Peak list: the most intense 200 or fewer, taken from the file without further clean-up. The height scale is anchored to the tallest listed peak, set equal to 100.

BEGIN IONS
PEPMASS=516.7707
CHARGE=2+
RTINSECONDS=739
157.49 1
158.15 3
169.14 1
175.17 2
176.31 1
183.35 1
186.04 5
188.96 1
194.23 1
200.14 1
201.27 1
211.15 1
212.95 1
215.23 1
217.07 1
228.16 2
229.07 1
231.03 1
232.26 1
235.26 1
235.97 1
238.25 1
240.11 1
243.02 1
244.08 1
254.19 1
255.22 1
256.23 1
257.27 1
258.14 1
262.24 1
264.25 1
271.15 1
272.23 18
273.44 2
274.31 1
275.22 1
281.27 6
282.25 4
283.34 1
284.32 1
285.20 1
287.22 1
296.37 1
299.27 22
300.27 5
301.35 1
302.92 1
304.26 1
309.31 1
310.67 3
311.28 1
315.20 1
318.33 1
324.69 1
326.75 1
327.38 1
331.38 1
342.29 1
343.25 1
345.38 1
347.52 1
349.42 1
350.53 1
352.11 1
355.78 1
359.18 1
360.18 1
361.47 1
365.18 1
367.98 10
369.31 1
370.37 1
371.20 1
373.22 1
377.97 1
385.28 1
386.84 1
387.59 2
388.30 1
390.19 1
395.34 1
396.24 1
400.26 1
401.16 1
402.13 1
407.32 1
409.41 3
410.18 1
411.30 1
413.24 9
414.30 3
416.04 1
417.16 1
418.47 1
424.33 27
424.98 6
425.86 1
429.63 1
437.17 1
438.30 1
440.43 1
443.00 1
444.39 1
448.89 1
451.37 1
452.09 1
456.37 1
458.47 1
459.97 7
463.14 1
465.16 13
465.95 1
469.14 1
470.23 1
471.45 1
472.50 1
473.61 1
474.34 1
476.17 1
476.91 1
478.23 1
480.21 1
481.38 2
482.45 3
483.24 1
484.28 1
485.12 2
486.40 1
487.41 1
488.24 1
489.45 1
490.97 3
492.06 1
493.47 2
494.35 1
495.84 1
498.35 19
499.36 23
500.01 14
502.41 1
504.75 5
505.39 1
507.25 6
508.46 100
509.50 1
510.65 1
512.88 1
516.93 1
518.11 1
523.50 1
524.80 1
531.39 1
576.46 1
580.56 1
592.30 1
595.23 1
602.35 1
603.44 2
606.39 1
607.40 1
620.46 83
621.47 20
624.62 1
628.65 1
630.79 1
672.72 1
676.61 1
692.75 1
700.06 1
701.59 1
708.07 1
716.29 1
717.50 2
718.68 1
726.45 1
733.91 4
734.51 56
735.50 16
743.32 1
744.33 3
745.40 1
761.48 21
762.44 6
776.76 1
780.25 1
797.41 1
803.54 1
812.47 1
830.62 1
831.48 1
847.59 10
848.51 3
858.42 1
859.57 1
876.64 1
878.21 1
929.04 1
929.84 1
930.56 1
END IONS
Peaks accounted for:
- y1, 175.17
- b2, 186.04
- y2, 272.23
- b3-H2O, 281.27
- b3, 299.27
- y5++, 310.67
- y6++, 367.98
- y3, 409.41
- b4, 413.24
- b4 M+1, 414.30
- y7++, 424.33
- y8++, 459.97
- a5, 482.45
- b5-NH3, 493.47
- b5-NH3 M+1, 494.35
- y5, 620.46
- y5 M+1, 621.47
- y6, 734.51
- y6 M+1, 735.50
- b7, 761.48
- b7 M+1, 762.44
- y7, 847.59
- y7 M+1, 848.51
Assignment: NALNPNHPR
How sure: 99%
PTMs: none
Calculated monoisotopic mass: 1031.5261 Da
Error: +0.7 ppm
Matched intensity: 52%
Bond coverage: 7 of 8
Stretches of unproven order: P5-N6

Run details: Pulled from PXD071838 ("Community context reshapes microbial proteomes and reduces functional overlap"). Digested with trypsin. Fragmentation technique: CID. Fragment masses are of low resolution, good to about 0.5 m/z.